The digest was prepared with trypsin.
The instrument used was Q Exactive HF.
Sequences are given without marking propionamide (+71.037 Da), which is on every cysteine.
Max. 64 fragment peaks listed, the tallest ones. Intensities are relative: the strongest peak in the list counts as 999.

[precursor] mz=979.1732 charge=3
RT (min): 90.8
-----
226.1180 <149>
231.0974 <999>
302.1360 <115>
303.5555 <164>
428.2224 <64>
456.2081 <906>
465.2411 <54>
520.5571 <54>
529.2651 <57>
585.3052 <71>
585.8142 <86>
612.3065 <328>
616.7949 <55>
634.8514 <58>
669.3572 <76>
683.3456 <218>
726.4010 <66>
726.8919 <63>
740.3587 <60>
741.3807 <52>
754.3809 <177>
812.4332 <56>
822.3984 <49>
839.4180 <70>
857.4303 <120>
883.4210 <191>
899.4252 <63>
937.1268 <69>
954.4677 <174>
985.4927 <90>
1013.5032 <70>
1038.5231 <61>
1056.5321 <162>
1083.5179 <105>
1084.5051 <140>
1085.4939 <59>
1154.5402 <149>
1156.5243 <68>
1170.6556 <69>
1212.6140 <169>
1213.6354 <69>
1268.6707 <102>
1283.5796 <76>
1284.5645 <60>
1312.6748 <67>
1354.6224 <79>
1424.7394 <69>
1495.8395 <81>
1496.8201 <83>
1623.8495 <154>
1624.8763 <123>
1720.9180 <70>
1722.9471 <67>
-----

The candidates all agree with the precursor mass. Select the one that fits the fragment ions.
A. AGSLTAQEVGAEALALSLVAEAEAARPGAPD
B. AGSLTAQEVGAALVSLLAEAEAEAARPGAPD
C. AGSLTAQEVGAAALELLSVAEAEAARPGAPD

Answer: B, AGSLTAQEVGAALVSLLAEAEAEAARPGAPD. b and y ion matches: 12 for A, 16 for B and 13 for C.

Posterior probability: 0.99
Assigned peaks:
internal PGA: 226.1180
y2: 231.0974
y3: 302.1360
internal EAAR: 428.2224
y5: 456.2081
y6: 612.3065
y7: 683.3456
b8-H2O: 740.3587
y8: 754.3809
b9-H2O: 839.4180
b9: 857.4303
y9: 883.4210
y10: 954.4677
b11: 985.4927
b12-H2O: 1038.5231
b12: 1056.5321
y11: 1083.5179
y12: 1154.5402
b14: 1268.6707
y13: 1283.5796
y14: 1354.6224